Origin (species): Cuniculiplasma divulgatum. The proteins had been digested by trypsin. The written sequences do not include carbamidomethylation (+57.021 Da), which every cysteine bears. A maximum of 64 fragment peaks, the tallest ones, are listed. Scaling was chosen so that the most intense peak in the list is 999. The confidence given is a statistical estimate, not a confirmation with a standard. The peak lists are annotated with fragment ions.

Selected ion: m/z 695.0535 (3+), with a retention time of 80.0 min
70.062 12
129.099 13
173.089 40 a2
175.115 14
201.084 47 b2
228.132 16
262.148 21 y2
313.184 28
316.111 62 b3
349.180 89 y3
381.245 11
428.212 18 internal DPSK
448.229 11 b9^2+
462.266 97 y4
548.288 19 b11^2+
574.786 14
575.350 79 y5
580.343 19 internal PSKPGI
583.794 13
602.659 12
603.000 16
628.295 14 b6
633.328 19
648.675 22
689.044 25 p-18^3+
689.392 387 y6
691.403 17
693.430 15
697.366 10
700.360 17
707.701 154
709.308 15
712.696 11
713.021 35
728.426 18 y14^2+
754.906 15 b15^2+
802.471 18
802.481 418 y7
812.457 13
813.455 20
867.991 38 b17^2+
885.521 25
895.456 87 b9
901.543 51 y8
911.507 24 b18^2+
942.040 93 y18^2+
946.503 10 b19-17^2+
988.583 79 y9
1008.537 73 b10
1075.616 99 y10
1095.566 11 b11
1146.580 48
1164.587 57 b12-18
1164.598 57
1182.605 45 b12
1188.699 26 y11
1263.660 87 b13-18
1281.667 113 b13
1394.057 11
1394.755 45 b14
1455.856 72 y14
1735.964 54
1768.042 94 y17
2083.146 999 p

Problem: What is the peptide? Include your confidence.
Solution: AEDPSKPGIISSVINLISSR
Estimated confidence: 99%
Other candidates: none in contention

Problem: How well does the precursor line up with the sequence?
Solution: By calculation the m/z is 695.0513, which means an error of +3.2 ppm.

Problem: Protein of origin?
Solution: Amino acid-binding ACT domain protein (CPM_0303, A0A1N5SS79), residues 105 to 124.